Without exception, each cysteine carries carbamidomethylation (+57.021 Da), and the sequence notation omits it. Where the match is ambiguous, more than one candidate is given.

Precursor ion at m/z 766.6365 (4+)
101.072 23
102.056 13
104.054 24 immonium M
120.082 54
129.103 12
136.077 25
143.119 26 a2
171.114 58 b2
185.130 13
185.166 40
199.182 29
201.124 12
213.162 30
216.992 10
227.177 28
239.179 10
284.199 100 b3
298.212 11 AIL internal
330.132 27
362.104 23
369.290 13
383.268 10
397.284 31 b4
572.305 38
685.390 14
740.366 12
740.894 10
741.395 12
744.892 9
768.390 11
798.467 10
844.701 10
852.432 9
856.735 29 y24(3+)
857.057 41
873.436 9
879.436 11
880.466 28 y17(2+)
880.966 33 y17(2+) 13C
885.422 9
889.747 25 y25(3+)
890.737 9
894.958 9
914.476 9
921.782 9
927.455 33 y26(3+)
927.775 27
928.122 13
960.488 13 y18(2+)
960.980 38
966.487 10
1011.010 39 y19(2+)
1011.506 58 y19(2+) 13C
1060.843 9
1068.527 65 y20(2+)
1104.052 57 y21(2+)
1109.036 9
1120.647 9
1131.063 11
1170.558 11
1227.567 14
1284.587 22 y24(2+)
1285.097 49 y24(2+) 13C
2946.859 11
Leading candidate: VAILVDDMADTCVTICLAADKLLSAGATR
Confidence in the match: probable, 90%
Precursor error: -9.2 ppm; Order not shown by the fragments: V1-A2, D6-M8, V13-R29

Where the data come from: The sample is from Homo sapiens. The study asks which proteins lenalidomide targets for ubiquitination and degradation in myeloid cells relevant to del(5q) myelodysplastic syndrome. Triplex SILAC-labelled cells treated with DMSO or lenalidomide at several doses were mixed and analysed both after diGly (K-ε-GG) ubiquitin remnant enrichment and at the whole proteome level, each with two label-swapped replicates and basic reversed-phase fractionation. Proteins were subjected to digestion with trypsin. For these spectra the fragmentation method was HCD.